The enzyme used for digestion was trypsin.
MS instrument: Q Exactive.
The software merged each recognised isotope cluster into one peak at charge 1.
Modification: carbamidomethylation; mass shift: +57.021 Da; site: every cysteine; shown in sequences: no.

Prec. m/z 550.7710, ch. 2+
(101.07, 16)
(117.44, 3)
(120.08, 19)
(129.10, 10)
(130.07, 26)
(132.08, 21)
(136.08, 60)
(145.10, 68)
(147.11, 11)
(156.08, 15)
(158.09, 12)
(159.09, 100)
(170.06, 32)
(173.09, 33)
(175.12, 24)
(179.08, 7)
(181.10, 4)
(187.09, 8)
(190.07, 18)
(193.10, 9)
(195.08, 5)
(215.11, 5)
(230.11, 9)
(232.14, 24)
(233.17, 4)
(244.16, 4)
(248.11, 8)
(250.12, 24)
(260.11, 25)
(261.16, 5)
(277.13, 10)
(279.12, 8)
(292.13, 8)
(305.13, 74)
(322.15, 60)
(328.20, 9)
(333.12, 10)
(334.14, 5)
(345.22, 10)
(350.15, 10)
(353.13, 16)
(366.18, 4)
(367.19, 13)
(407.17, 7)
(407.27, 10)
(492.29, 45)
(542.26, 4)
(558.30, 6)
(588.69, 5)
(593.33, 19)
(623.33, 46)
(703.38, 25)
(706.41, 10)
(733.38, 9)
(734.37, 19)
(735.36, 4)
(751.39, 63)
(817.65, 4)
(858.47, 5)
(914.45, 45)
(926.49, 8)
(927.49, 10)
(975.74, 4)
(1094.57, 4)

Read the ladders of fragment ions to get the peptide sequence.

Precursor at m/z 550.7710 and 2+, hence neutral mass 1099.527 Da.

The y ladder begins at 19.018 (water plus a proton) and is read from the C-terminus:
y1 175.12: +156.10 = R
y2 232.14: +57.02 = G
y3 345.22: +113.08 = L/I
y4 492.29: +147.07 = F
y5 623.33: +131.04 = M
y6 751.39: +128.06 = Q
y7 914.45: +163.06 = Y
Step from the final y ion to the whole peptide (MH+): 186.08 = W

The peptide that matches is WYQMFIGR, with a calculated mass of 1099.527 Da. The mass differences alone cannot distinguish L from I.

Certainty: very high, 99%
Annotated peaks: 101.07 = imm. Q | 120.08 = imm. F | 136.08 = imm. Y | 158.09 = y1-17 | 159.09 = imm. W | 175.12 = y1 | 215.11 = y2-17 | 232.14 = y2 | 233.17 = internal-FI-28 | 260.11 = internal-QM | 261.16 = internal-FI | 279.12 = internal-MF | 292.13 = internal-YQ | 322.15 = a2 | 328.20 = y3-17 | 345.22 = y3 | 350.15 = b2 | 407.17 = internal-QMF | 492.29 = y4 | 542.26 = p-17^2 | 623.33 = y5 | 734.37 = y6-17 | 751.39 = y6 | 914.45 = y7